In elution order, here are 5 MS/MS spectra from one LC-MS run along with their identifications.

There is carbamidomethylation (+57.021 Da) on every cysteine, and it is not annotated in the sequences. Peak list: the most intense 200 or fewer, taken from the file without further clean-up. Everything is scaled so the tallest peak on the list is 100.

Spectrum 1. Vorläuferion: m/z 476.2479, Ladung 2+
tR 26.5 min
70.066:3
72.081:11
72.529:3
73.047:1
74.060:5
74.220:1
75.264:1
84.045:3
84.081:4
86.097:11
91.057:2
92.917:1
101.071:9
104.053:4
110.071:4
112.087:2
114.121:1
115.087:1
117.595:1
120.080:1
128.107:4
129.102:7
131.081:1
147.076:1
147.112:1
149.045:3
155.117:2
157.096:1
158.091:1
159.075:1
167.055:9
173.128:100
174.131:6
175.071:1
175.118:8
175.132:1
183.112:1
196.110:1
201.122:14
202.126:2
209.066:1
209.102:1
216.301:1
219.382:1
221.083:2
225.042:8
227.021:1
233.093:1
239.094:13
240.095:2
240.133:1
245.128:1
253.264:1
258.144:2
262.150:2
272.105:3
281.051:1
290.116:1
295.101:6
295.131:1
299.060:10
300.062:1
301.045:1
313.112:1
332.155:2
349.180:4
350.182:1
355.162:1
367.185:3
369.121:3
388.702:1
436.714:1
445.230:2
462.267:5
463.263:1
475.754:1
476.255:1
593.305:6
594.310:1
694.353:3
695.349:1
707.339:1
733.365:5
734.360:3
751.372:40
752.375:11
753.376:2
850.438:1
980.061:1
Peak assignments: 175.12 y1, 262.15 y2, 349.18 y3, 462.27 y4, 593.31 y5, 694.35 y6, 751.37 y7, 850.44 y8, 201.12 b2, 258.14 b3, 158.09 y1-NH3, 332.16 y3-NH3, 733.37 y7-H2O, 367.19 y7-H2O++, 183.11 b2-H2O, 240.13 b3-H2O, 74.06 a1, 173.13 a2, 129.10 int(VG-CO), 131.08 int(GT-CO), 147.08 int(SS-CO), 157.10 int(VG), 159.08 int(GT), 175.07 int(SS), 233.09 int(TM), 272.11 int(GTM-H2O), 290.12 int(GTM), 72.08 Imm-V, 86.10 Imm-L/I, 104.05 Imm-M, 112.09 Imm-R-NH3, 174.13 a2 isotope, 202.13 b2 isotope, 350.18 y3 isotope, 594.31 y5 isotope, 752.38 y7 isotope, 753.38 y7 2nd isotope
Suggested sequence: TVGTMLSSR, 99%
Precursor error: -4.5 ppm; Precursor neutral mass: 950.481 Da

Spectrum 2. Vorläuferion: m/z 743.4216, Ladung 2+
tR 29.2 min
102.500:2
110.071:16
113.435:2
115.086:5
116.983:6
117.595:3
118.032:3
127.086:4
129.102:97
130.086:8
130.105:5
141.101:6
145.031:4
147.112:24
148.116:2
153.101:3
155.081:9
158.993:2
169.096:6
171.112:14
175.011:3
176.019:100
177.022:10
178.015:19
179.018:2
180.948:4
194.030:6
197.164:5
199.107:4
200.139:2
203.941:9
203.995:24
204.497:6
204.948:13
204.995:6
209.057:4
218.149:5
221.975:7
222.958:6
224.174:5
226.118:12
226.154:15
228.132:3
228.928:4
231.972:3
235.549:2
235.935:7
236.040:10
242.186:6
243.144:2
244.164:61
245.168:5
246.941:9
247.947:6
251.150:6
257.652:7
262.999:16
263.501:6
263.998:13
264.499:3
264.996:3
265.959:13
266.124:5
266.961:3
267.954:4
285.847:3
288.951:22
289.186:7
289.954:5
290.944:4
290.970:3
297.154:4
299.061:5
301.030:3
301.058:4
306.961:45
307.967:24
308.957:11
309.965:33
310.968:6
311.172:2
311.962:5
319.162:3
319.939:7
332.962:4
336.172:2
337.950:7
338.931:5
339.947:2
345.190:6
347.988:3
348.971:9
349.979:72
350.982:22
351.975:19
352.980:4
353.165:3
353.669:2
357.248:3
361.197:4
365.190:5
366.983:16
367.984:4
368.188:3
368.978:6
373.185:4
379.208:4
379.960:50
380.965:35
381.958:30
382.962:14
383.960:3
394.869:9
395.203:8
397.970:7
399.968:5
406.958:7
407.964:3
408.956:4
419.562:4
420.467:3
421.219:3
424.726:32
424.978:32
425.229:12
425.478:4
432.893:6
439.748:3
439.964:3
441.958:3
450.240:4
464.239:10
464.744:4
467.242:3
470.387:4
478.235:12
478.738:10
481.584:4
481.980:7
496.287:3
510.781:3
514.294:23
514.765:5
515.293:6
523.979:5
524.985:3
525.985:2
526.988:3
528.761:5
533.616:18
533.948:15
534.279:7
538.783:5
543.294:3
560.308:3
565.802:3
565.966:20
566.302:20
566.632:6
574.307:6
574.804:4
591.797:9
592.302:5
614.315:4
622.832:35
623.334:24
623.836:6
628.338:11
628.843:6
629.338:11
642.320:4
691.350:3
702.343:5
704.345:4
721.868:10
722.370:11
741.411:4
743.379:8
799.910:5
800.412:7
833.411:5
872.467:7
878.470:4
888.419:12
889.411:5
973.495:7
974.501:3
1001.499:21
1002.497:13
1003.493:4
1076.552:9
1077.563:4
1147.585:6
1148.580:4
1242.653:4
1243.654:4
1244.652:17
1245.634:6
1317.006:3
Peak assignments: 147.11 y1, 244.16 y2, 357.25 y3, 872.47 y8, 538.78 y10++, 574.31 y11++, 1244.65 y12, 622.83 y12++, 242.19 b2, 129.10 y1-H2O, 130.09 y1-NH3, 226.15 y2-H2O, 614.32 y12-NH3++, 224.17 b2-H2O, 130.11 y1-H2O isotope, 148.12 y1 isotope, 245.17 y2 isotope, 574.80 y11++ isotope, 623.33 y12++ isotope, 623.84 y12++ 2nd isotope
Suggested sequence: KLPAGFSNKGEIPK, 90%
Precursor error: -4.3 ppm; Precursor neutral mass: 1484.829 Da

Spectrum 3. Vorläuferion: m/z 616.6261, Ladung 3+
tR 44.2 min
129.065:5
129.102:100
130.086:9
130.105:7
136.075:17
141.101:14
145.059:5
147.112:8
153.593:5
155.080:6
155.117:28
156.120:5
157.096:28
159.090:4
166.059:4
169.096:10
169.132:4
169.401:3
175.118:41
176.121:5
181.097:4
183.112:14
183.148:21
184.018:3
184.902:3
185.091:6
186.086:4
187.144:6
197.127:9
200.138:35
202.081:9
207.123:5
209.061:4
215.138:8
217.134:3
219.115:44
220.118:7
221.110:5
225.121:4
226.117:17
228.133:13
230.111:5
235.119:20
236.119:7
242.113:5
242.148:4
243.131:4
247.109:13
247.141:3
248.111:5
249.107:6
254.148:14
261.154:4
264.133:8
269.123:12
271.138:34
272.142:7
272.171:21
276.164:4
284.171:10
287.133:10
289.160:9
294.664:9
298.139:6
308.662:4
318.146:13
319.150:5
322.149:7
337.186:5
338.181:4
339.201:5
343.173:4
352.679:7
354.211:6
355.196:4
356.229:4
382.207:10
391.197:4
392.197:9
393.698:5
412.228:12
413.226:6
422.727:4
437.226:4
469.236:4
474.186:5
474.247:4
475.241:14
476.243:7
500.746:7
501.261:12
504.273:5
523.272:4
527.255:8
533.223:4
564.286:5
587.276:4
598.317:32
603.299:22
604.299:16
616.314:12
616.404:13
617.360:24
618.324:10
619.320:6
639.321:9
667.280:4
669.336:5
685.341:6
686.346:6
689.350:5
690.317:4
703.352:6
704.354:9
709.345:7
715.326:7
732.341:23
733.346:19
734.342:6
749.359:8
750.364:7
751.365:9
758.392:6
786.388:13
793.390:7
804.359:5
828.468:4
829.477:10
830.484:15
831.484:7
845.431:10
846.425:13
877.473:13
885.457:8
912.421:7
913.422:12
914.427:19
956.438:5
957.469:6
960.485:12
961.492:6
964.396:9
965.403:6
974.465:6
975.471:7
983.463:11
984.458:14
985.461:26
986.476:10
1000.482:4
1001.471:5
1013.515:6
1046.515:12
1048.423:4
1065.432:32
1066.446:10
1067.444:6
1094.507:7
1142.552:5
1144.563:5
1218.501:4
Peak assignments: 147.11 y1, 284.17 y2, 412.23 y4, 527.26 y5, 264.13 y5++, 690.32 y6, 804.36 y7, 964.40 y8, 1065.43 y9, 533.22 y9++, 157.10 b2, 271.14 b3, 130.09 y1-NH3, 338.18 y3-NH3, 474.19 y8-NH3++, 129.10 a2, 186.09 int(GAG), 230.11 int(AGT), 242.15 int(IGA), 287.13 int(GAGT), 136.08 Imm-Y, 130.11 a2 isotope, 272.14 b3 isotope, 965.40 y8 isotope
Suggested sequence: GVNIGAGTITCNYDGAHK, 99%
Precursor error: -3.6 ppm; Precursor neutral mass: 1846.856 Da

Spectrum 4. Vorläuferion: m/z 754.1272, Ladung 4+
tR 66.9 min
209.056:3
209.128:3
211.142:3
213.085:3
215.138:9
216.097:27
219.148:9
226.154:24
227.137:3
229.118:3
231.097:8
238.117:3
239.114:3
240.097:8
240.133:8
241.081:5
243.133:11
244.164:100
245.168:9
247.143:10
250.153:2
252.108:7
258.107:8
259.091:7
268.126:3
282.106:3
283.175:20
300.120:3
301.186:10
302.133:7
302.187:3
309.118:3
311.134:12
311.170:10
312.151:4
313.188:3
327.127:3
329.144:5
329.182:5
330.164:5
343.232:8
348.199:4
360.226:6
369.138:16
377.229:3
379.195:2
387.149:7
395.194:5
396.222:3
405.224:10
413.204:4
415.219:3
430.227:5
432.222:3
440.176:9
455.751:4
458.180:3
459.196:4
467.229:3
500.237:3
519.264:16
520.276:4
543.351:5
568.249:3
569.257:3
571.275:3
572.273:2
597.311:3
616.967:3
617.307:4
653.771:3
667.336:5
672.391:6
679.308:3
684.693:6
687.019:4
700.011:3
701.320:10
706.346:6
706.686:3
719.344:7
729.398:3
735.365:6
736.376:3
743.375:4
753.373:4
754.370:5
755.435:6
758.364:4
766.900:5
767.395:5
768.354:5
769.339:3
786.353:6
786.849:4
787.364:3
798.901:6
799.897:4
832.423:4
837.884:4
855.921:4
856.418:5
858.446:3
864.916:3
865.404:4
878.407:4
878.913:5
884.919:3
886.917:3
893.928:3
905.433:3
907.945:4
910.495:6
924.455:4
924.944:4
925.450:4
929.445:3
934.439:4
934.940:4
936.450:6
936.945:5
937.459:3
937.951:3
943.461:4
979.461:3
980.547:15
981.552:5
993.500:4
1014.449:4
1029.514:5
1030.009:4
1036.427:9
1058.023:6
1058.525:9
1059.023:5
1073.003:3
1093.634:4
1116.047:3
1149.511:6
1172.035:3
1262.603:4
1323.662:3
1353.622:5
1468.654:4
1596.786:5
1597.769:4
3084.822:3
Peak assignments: 244.16 y2, 343.23 y3, 543.35 y5, 672.39 y6, 405.22 y7++, 910.50 y8, 455.75 y8++, 520.28 y9++, 1596.79 y14, 798.90 y14++, 855.92 y15++, 924.46 y16++, 1029.51 y18++, 1058.02 y19++, 743.38 y20+++, 216.10 b3, 329.18 b4, 786.35 b8, 226.15 y2-H2O, 227.14 y2-NH3, 396.22 y7-H2O++, 766.90 y14-CH4SO++, 311.17 b4-H2O, 569.26 b6-H2O, 768.35 b8-H2O, 769.34 b8-NH3, 943.46 b18-H2O++, 979.46 b19-NH3++, 301.19 a4, 758.36 a8, 302.13 int(AET), 311.13 int(EQA-H2O), 312.15 int(SLE-H2O), 313.19 int(QAI), 329.14 int(EQA), 330.16 int(SLE), 348.20 int(PIH), 369.14 int(EEQ-H2O), 387.15 int(EEQ), 500.24 int(LEEQ), 245.17 y2 isotope, 302.19 a4 isotope, 767.40 y14-CH4SO++ isotope, 856.42 y15++ isotope, 1030.01 y18++ isotope, 1058.53 y19++ isotope, 1059.02 y19++ 2nd isotope
Suggested sequence: AGSLEEQAIGPIHNPIEM[+15.9949]AETHETVVPK, 99%
Precursor error: -2.2 ppm; Precursor neutral mass: 3012.480 Da

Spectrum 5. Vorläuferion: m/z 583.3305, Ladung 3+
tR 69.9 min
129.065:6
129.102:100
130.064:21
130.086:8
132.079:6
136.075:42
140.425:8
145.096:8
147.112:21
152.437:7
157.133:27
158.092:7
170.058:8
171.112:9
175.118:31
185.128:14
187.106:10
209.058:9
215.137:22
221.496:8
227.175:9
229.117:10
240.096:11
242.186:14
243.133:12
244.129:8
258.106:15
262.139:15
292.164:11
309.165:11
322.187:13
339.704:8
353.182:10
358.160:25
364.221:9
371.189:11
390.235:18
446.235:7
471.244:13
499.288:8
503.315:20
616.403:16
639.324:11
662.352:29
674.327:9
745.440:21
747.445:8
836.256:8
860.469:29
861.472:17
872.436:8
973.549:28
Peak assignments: 147.11 y1, 262.14 y2, 390.24 y3, 503.32 y4, 616.40 y5, 745.44 y6, 860.47 y7, 973.55 y8, 292.16 b2, 662.35 b5, 129.10 y1-H2O, 130.09 y1-NH3, 244.13 y2-H2O, 187.11 y3-NH3++, 364.22 y6-H2O++, 353.18 int(EQL-H2O), 358.16 int(LDE), 371.19 int(EQL), 471.24 int(ILDE), 499.29 int(KEQL), 136.08 Imm-Y, 861.47 y7 isotope
Suggested sequence: YKEQLILDELLKDK, 99%
Precursor error: -4.0 ppm; Precursor neutral mass: 1746.970 Da

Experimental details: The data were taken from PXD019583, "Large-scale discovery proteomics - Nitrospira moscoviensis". Source species: Nitrospira moscoviensis. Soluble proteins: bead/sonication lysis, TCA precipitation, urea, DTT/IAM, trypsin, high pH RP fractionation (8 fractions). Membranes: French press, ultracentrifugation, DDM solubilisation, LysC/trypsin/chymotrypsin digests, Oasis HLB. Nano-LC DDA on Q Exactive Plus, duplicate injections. Recorded for this sample: run type: fraction series; strain: M-1; genome: NZ_CP011801.1; material: cells; medium: NOB mineral salts medium with nitrite; setting: membrane bioreactor, steady state; extract: soluble protein fraction, high pH reversed-phase fractionated; fraction: high pH fraction 4. Enzyme used for proteolysis: trypsin.